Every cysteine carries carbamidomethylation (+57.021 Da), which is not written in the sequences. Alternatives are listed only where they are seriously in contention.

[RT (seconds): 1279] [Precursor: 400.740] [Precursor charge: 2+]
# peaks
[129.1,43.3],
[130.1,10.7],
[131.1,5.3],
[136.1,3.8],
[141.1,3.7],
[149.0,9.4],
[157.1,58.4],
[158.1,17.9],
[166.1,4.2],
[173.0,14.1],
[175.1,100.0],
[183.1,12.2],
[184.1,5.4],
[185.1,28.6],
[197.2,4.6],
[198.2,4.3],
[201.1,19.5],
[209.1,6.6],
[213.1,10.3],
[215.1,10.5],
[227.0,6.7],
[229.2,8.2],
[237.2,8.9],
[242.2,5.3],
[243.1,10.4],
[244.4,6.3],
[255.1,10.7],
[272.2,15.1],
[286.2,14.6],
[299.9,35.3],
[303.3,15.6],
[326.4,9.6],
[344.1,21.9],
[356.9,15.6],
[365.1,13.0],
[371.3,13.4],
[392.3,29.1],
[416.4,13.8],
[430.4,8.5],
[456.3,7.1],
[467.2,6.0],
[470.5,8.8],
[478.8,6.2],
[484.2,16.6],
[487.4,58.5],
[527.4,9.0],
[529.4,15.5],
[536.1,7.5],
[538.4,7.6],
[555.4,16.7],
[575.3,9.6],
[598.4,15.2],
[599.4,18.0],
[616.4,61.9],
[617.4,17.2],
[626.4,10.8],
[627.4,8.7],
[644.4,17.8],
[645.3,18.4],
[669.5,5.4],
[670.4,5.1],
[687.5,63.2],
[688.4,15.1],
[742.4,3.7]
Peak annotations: y1 +R at 175.1; y4 +LAA at 430.4; y5 +V at 529.4; y6 +D at 644.4; b2 +RD at 272.2; b3 +V at 371.3; b4 +L at 484.2; b5 +A at 555.4; b6 +A at 626.4; y1-H2O at 157.1; y2-NH3 at 229.2; b2-NH3 at 255.1; b4-NH3 at 467.2; b5-NH3 at 538.4; a1 at 129.1; a4 at 456.3; a6 at 598.4
Proposed peptides:
1) RDVLAAR [high, 99%]
PTMs: none; Molecular formula: C33H61N13O10; Calculated monoisotopic mass: 799.4664 Da; Intensity explained: 35%; Measured neutral mass: 799.465 Da

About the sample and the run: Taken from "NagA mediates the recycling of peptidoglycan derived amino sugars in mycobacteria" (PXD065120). The sample is from Mycolicibacterium smegmatis. Proteins were digested with trypsin. Acquisition was done on Orbitrap Fusion. Fragments were measured at unit resolution, so match them within 0.5 m/z.